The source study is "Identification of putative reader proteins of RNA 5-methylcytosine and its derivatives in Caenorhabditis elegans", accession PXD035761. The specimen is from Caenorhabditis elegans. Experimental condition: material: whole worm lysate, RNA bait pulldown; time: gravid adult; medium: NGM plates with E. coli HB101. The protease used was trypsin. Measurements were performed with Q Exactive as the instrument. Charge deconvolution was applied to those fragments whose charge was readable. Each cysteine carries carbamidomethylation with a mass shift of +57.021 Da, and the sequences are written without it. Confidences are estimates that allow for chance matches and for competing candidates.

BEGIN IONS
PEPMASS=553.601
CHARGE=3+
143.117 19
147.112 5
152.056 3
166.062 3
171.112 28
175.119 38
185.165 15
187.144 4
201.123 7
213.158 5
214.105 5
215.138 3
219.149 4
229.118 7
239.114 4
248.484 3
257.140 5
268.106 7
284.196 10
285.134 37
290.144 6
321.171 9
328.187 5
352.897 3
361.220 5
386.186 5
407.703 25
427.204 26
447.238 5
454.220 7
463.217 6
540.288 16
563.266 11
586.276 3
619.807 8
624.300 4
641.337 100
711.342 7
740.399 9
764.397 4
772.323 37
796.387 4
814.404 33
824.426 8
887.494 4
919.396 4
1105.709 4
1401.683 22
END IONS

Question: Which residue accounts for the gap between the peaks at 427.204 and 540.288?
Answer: A gap of 113.084 fits leucine or isoleucine (L/I), residue mass 113.084.

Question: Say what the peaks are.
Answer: 175.119 (y1 +R); 290.144 (y2 +D); 427.204 (y3 +H); 214.105 (y3^2); 540.288 (y4 +L); 641.337 (y5 +T); 321.171 (y5^2); 740.399 (y6 +V); 285.134 (b2 +FH); 386.186 (b3 +T); 772.323 (b7); 919.396 (b8 +F); 624.300 (y5-NH3); 257.140 (a2); 187.144 (int(TL-CO)); 201.123 (int(VT)); 215.138 (int(TL)); 239.114 (int(HT)); 463.217 (int(DFVT))

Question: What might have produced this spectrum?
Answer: FHTGDVDFVTLHDR 0.99

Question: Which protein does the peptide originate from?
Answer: Lysine--tRNA ligase (kars-1, Q22099), residues 141 to 154.

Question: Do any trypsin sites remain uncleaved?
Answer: There are none.

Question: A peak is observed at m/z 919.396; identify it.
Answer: m/z 919.396 is due to b8, that is, the first 8 residues (FHTGDVDF), charge 1+.